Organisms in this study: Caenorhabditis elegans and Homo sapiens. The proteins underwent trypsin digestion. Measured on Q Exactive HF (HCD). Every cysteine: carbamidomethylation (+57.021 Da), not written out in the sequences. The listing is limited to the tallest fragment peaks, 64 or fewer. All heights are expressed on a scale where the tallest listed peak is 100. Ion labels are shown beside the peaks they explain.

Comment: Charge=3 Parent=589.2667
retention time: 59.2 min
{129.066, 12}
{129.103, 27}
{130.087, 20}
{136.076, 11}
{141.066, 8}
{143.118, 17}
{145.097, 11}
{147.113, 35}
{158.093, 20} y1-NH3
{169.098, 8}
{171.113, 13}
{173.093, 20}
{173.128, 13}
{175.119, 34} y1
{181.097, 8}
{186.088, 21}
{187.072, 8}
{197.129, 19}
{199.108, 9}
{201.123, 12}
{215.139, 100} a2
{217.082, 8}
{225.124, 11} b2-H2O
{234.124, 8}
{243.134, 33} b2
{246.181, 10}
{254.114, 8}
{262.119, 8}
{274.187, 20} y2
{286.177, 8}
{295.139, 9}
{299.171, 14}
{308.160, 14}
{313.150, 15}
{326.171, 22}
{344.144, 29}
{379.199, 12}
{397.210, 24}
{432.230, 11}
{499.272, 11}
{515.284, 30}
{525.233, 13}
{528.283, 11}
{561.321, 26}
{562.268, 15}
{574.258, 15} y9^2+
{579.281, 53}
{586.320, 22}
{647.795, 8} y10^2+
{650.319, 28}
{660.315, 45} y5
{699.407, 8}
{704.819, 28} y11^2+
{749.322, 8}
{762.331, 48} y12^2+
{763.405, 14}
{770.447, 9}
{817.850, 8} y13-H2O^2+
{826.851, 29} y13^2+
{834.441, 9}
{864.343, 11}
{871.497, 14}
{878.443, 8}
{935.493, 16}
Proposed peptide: LEDNFSERDPCEVR
Estimated confidence: firm, 99%
Could also be: none found
PTMs: only the fixed ones
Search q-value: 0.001
Source protein: Heterogeneous nuclear ribonucleoprotein K homolog (hrpk-1, P91277)
Position in protein: 115-128
Observed mass: 1764.778 Da
Likely also present: EITALAPSTM(+15.99)K (2+), giving y1 147.11, y5 579.28, y6 650.32, y7 763.41, y8 834.44, y9 935.49